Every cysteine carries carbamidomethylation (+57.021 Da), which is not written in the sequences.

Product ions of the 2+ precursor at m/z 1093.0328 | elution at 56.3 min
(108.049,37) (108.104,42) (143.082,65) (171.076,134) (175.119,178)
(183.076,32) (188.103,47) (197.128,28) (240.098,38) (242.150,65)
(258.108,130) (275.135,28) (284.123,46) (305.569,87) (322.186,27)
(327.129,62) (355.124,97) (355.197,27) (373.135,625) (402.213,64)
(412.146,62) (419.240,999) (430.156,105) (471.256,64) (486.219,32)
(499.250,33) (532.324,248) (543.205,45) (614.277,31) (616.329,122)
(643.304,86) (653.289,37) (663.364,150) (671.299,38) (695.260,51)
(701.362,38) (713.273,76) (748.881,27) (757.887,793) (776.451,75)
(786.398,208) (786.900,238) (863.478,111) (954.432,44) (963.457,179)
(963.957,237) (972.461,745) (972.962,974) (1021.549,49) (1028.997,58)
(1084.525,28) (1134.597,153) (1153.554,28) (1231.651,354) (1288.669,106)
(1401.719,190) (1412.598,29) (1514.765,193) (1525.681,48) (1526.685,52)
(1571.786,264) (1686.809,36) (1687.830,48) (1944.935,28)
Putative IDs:
  AGLP[Oxidation]GSDGP[Oxidation]P[Oxidation]GPP[Oxidation]GTSLMLPFR, strong
PTMs: oxidation on P4, oxidation on P9, oxidation on P10 and oxidation on P13
Molecular formula: C95H149N25O32S
Calculated monoisotopic mass: 2184.0521 Da
Backbone bonds with an ion: 18 of 21
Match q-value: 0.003
Source protein: Collagen alpha-2(XI) chain (Col11a2, Q64739)
Taxon: Mus musculus
Identified fragments: 419.240 y3; 972.962 y19++ isotope; 757.887 y14++; 972.461 y19++; 373.135 internal-P[Oxidation]GSD; 1231.651 y11; 1571.786 y15; 532.324 y4; 786.900 y15++ isotope; 963.957 y19-NH3++; 786.398 y15++; 1514.765 y14; 1401.719 y13; 963.457 y19-H2O++; 175.119 y1; 1134.597 y10; 663.364 y5; 171.076 internal-P[Oxidation]G; 258.108 internal-P[Oxidation]GS; 616.329 y11++; 863.478 y7; 1288.669 y12; 430.156 internal-P[Oxidation]GSDG; 643.304 a8; 776.451 y6; 143.082 internal-P[Oxidation]G-CO; 242.150 b3; 471.256 a6; 402.213 y3-NH3; 1028.997 y20++; 1021.549 y9; 1687.830 y16 isotope; 284.123 internal-GP[Oxidation]P[Oxidation]; 543.205 internal-P[Oxidation]GSDGP[Oxidation]; 671.299 b8; 701.362 y13++; 240.098 internal-P[Oxidation]GS-H2O; 653.289 b8-H2O; 1686.809 y16; 499.250 b6; 614.277 b7; 1084.525 p-NH3++; 748.881 y14-H2O++; 322.186 y2; 355.197 b4

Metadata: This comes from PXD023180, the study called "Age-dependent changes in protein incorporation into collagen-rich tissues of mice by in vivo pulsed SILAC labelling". Species: Mus musculus. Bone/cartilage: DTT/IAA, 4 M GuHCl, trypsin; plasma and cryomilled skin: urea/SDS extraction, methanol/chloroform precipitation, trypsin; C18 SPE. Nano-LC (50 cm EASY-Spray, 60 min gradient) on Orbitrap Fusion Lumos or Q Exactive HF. Sample details: treatment: pulsed SILAC heavy lysine diet. Protein cleavage by trypsin. The peptide ions were fragmented by HCD.